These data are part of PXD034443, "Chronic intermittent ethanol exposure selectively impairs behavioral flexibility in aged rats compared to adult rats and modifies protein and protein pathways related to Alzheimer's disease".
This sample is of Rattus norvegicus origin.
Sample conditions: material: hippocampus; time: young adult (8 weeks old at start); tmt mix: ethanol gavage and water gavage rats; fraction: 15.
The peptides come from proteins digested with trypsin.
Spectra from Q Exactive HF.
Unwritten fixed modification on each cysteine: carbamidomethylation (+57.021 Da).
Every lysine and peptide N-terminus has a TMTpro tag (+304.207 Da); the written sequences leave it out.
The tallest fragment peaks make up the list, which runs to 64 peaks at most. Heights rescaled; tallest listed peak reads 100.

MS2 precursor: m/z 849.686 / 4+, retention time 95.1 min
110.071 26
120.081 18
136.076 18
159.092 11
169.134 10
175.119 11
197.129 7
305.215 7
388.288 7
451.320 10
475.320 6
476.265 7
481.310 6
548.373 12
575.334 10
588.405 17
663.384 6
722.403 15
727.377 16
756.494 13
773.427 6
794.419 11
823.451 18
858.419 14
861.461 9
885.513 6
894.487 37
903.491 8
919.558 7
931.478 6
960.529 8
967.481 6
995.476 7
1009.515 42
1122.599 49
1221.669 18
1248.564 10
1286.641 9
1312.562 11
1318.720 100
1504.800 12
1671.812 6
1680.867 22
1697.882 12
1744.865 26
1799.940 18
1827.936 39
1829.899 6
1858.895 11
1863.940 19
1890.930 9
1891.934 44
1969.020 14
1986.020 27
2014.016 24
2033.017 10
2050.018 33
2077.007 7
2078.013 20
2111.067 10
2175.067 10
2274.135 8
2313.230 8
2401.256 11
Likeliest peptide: M[+15.9949]FQMHSDDKFWPVLDATFVMVAR (prob. 98%)
Calculated mass: 3394.7162 Da
Matched intensity: 73%
Species: Rattus norvegicus
Observed mass: 3394.715 Da
Fragment annotation: 110.071 = immonium H | 120.081 = immonium F | 159.092 = immonium W | 169.134 = int. PV-CO | 175.119 = y1 | 197.129 = int. PV | 305.215 = cleaved tag | 476.265 = y4 | 575.334 = y5 | 722.403 = y6 | 727.377 = b3 | 794.419 = b4-CH4SO | 823.451 = y7 | 858.419 = b4 | 894.487 = y8 | 931.478 = b5-CH4SO | 967.481 = a5 | 995.476 = b5 | 1009.515 = y9 | 1122.599 = y10 | 1221.669 = y11 | 1248.564 = b8-CH4SO | 1312.562 = b8 | 1318.720 = y12 | 1504.800 = y13 | 1680.867 = b9-CH4SO | 1744.865 = b9 | 1827.936 = b10-CH4SO | 1863.940 = a10 | 1891.934 = b10 | 2014.016 = b11-CH4SO | 2050.018 = a11 | 2078.013 = b11 | 2111.067 = b12-CH4SO | 2175.067 = b12 | 2274.135 = b13 | 2401.256 = y18